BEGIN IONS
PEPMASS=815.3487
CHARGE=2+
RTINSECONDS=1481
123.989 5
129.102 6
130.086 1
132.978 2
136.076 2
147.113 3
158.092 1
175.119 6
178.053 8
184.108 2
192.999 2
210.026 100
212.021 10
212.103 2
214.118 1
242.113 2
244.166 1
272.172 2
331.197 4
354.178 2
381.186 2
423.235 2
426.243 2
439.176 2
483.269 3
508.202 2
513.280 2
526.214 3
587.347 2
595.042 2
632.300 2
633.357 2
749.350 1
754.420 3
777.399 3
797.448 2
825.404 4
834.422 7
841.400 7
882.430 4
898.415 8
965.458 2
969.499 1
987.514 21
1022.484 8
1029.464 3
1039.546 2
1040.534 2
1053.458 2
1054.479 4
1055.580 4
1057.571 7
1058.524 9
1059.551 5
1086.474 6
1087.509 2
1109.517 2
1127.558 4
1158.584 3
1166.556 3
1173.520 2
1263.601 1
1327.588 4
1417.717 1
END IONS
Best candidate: GMGGPGSGMGPGGM[Oxidation]GPGPR
P(correct): 0.55
Runners-up: GMGGPGSGM[Oxidation]GPGGMGPGPR 0.40
The site of the modification is ambiguous.
Source protein: Uncharacterized protein (MELA_02351, A0A564ZM73)
Taxon: Candidatus Methylomirabilis
Fragment matches under the best match: 158.092 (y1-NH3) | 175.119 (y1) | 272.172 (y2) | 426.243 (y4) | 439.176 (b6-H2O) | 483.269 (y5) | 526.214 (b7-H2O) | 777.399 (y9-CH4SO) | 834.422 (y10-CH4SO) | 841.400 (y9) | 898.415 (y10) | 965.458 (y11-CH4SO) | 1022.484 (y12-CH4SO) | 1029.464 (y11) | 1086.474 (y12) | 1109.517 (y13-CH4SO) | 1173.520 (y13) | 1327.588 (y15)

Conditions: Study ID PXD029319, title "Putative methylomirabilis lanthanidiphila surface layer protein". The sample is from Candidatus Methylomirabilis lanthanidiphila. SDS-boiled, ultracentrifuged S-layer enrichment; urea denaturation, DTT/iodoacetamide, trypsin or chymotrypsin digestion, Oasis HLB desalting; nanoLC C18 gradient, Q Exactive Plus, Top10 DDA. Recorded for this sample: material: enriched S-layer patches from bioreactor enrichment culture; medium: nitrite mineral medium with methane; extract: S-layer enrichment (SDS boiling, ultracentrifugation). The enzyme used for digestion was trypsin.